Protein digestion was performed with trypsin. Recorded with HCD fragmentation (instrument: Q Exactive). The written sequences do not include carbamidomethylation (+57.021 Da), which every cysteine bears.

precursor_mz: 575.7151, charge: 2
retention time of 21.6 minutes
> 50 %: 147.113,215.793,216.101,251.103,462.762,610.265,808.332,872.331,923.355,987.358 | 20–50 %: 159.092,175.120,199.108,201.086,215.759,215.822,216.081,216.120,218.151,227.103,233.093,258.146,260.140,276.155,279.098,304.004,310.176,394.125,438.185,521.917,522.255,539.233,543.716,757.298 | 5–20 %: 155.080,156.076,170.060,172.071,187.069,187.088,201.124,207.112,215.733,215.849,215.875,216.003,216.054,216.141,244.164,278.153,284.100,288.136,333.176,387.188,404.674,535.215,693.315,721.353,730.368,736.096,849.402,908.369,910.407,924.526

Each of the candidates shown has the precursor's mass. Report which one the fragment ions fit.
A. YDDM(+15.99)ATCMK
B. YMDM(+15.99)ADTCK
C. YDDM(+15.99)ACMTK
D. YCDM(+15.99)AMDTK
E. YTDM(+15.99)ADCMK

Answer: A
b and y ions that find a matching peak: 10 for A, 2 for B, 8 for C, 2 for D and 4 for E.

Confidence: very strong, 99%
Annotation: {"y1 +K": 147.113, "y2 +M": 278.153, "y3 +C": 438.185, "y4 +T": 539.233, "y5 +A": 610.265, "y6 +M(+15.99)": 757.298, "y7 +D": 872.331, "y8 +D": 987.358, "b2 +YD": 279.098, "b3 +D": 394.125, "y2-H2O": 260.140, "y7-CH4SO": 808.332, "y8-CH4SO": 923.355, "a2": 251.103, "p-CH4SO++": 543.716}